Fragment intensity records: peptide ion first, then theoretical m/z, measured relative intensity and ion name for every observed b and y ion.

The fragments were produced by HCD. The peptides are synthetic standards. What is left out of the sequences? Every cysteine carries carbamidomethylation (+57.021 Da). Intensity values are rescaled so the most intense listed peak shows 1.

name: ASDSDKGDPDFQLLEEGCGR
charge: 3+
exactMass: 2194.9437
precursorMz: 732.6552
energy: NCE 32
masses: [159.076,175.119,232.140,274.103,361.135,392.171,410.685,449.193,476.162,494.696,568.231,578.235,604.257,632.260,661.279,688.802,707.278,745.344,776.306,820.362,933.446,961.931,988.385,1061.504,1135.454,1208.573,1263.512,1376.596]
heights: [0.097,0.049,0.063,0.029,0.018,0.066,0.016,0.499,0.053,0.070,0.153,0.513,0.041,0.212,0.032,0.140,1.000,0.019,0.362,0.871,0.490,0.016,0.524,0.066,0.216,0.022,0.175,0.064]
ion: ["b2","y1","y2","b3","b4","y3","y7²⁺","y4","b5","b10²⁺","b11²⁺","y5","b6","b12²⁺","b7","b13²⁺","y6","b14²⁺","b8","y7","y8","y17²⁺","b10","y9","b11","y10","b12","b13"]

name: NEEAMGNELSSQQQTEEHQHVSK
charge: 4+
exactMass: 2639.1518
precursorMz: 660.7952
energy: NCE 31
masses: [147.113,234.145,244.093,373.135,444.173,522.582,575.213,632.234,675.823,739.853,746.277,783.369,826.885,875.320,883.427,1094.522]
heights: [0.083,0.084,0.167,0.134,0.186,0.070,0.095,0.050,0.121,0.092,0.067,0.296,1.000,0.285,0.231,0.081]
ion: ["y1","y2","b2","b3","b4","y13³⁺","b5","b6","y11²⁺","y12²⁺","b7","y13²⁺","y14²⁺","b8","y15²⁺","y9"]

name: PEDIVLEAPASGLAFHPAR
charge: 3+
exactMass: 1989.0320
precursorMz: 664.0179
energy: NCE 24
masses: [175.119,227.103,240.638,246.156,314.172,342.130,343.209,349.690,406.232,434.743,455.214,478.259,480.268,513.778,554.282,562.304,597.823,627.336,662.344,667.366,698.373,718.886,768.420,796.409,811.457,824.422,824.962,867.446,868.479,882.476,946.997,955.511,1026.548,1035.536,1122.568,1123.601,1179.589,1194.638,1292.673,1323.680,1363.710,1436.765]
heights: [0.036,0.333,0.046,0.008,0.083,0.522,0.351,0.064,0.039,0.065,0.559,0.106,0.211,0.019,0.522,1.000,0.601,0.225,0.570,0.238,0.257,0.854,0.551,0.179,0.048,0.055,0.101,0.197,0.173,0.239,0.067,0.108,0.041,0.021,0.011,0.192,0.052,0.043,0.007,0.023,0.014,0.007]
ion: ["y1","b2","y4²⁺","y2","y5²⁺","b3","y3","y6²⁺","y7²⁺","y8²⁺","b4","y9²⁺","y4","y10²⁺","b5","y11²⁺","y12²⁺","y5","y13²⁺","b6","y6","y14²⁺","y15²⁺","b7","y7","b16²⁺","y16²⁺","b8","y8","y17²⁺","y18²⁺","y9","y10","b10","b11","y11","b12","y12","b13","y13","b14","y14"]

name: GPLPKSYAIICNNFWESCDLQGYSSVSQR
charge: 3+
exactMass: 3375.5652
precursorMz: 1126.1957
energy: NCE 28
masses: [155.081,175.119,268.166,303.178,390.210,489.278,576.310,663.342,743.409,788.403,814.446,826.405,883.427,927.530,1011.485,1040.614,1124.569,1200.645,1239.596,1399.627,1401.139,1428.730,1486.659,1575.799,1615.702,1801.781]
heights: [0.174,0.278,0.122,0.093,0.496,0.150,0.288,0.617,0.085,0.099,0.133,0.209,1.000,0.266,0.432,0.222,0.252,0.061,0.188,0.179,0.071,0.074,0.394,0.066,0.177,0.069]
ion: ["b2","y1","b3","y2","y3","y4","y5","y6","b7","b14²⁺","b8","y7","y8","b9","y9","b10","y10","b11","y11","y12","b24²⁺","b13","y13","b14","y14","y15"]

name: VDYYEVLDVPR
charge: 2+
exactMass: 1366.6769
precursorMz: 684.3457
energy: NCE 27
masses: [175.119,215.103,272.172,371.240,378.166,414.235,486.267,495.766,541.229,577.298,599.351,670.272,698.420,769.340,827.462,882.424,990.525,997.451,1096.520,1153.589,1268.616]
heights: [0.034,0.245,0.364,0.329,0.431,0.004,0.427,0.031,0.067,0.056,0.796,0.228,0.764,0.088,1.000,0.028,0.669,0.038,0.005,0.272,0.176]
ion: ["y1","b2","y2","y3","b3","y7²⁺","y4","y8²⁺","b4","y9²⁺","y5","b5","y6","b6","y7","b7","y8","b8","b9","y9","y10"]

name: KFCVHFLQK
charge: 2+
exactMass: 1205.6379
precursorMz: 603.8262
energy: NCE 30
masses: [147.113,275.171,276.171,336.668,388.255,410.202,436.201,466.245,466.744,530.773,539.779,672.383,771.451,819.397,931.482,932.481,1060.540,1078.550]
heights: [0.492,0.421,0.267,0.146,0.299,0.288,0.112,0.068,0.285,0.443,0.391,0.519,0.346,0.355,0.996,0.854,0.348,1.000]
ion: ["y1","y2","b2","b5²⁺","y3","b6²⁺","b3","y7²⁺","b7²⁺","b8²⁺","y8²⁺","y5","y6","b6","y7","b7","b8","y8"]

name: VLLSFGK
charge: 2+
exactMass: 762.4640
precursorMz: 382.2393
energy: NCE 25
masses: [147.113,204.134,213.160,219.621,276.163,326.244,332.705,351.203,413.276,438.235,551.319,664.403]
heights: [0.022,0.117,0.302,0.001,0.009,0.009,0.017,0.149,0.001,0.257,1.000,0.283]
ion: ["y1","y2","b2","y4²⁺","y5²⁺","b3","y6²⁺","y3","b4","y4","y5","y6"]

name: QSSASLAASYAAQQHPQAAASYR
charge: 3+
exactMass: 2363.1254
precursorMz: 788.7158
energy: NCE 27
masses: [175.119,216.098,303.130,374.167,461.199,496.251,500.752,628.810,645.320,664.329,699.847,781.379,824.895,860.414,863.437,895.932,952.474,995.990,1000.496,1031.509,1075.025,1118.541,1128.554,1256.613,1327.650]
heights: [0.120,0.170,0.068,0.080,0.043,0.051,0.034,0.035,0.047,0.188,0.200,0.244,0.518,0.912,0.562,1.000,0.339,0.356,0.196,0.132,0.259,0.108,0.085,0.048,0.045]
ion: ["y1","b2","b3","b4","b5","y4","y9²⁺","y11²⁺","b7","y12²⁺","y13²⁺","y14²⁺","y15²⁺","y16²⁺","y8","y17²⁺","y18²⁺","y19²⁺","y9","y20²⁺","y21²⁺","y22²⁺","y10","y11","y12"]

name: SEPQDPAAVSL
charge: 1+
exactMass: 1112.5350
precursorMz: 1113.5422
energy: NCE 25
masses: [219.134,318.202,389.239,442.193,557.220,557.329,672.356,725.310,796.347,800.415,895.416,897.468,982.448,1026.510]
heights: [0.004,0.006,0.008,0.013,0.083,0.599,0.091,0.114,0.402,0.007,1.000,0.883,0.180,0.005]
ion: ["y2","y3","y4","b4","b5","y6","y7","b7","b8","y8","b9","y9","b10","y10"]

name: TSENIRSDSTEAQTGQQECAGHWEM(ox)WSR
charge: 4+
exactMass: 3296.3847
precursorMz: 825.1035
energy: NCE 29
masses: [175.119,189.087,318.130,546.252,552.738,595.266,610.773,646.292,668.271,710.321,724.308,732.793,760.845,796.822,860.851,889.362,903.417,910.388,939.886,990.449,994.095,1003.915,1037.109,1039.434,1091.496,1104.468,1220.539,1291.576,1419.635]
heights: [0.089,0.191,0.061,0.099,0.057,0.076,0.220,0.157,0.176,0.078,0.134,0.221,0.097,0.230,0.097,0.990,0.198,0.215,1.000,0.185,0.091,0.202,0.120,0.249,0.232,0.171,0.362,0.227,0.137]
ion: ["y1","b2","b3","b10²⁺","y8²⁺","y4","b11²⁺","b12²⁺","y10²⁺","b13²⁺","y5","y11²⁺","b14²⁺","y12²⁺","y13²⁺","y14²⁺","b8","y6","y15²⁺","b9","y25³⁺","y16²⁺","y26³⁺","y17²⁺","b10","y8","b11","b12","b13"]

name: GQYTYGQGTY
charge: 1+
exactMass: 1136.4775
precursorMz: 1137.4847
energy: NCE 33
masses: [186.087,283.129,340.150,349.151,450.198,613.262,670.283]
heights: [1.000,0.151,0.189,0.802,0.664,0.181,0.288]
ion: ["b2","y2","y3","b3","b4","b5","b6"]

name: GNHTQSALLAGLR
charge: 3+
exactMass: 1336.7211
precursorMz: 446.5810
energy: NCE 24
masses: [175.119,265.176,345.224,348.657,405.199,410.178,416.262,461.741,529.346,625.269,642.430,696.306,809.390]
heights: [0.072,0.065,0.409,0.075,0.123,0.042,1.000,0.048,0.696,0.050,0.291,0.310,0.332]
ion: ["y1","y5²⁺","y3","b7²⁺","b8²⁺","b4","y4","b9²⁺","y5","b6","y6","b7","b8"]

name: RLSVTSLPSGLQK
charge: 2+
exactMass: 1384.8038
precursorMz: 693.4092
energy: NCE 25
masses: [147.113,270.192,275.171,388.255,445.277,456.293,532.309,556.327,557.341,620.356,629.362,644.373,742.446,757.457,829.478,854.509,930.525,941.541,998.563,1111.647,1229.710,1239.706]
heights: [0.334,0.030,0.283,0.064,0.117,0.047,0.051,0.097,0.053,0.032,0.655,0.088,0.050,1.000,0.050,0.037,0.045,0.132,0.211,0.580,0.046,0.436]
ion: ["y1","b2","y2","y3","y4","b4","y5","b11²⁺","b5","b12²⁺","y6","b6","y7","b7","y8","b8","y9","b9","b10","b11","y12","b12"]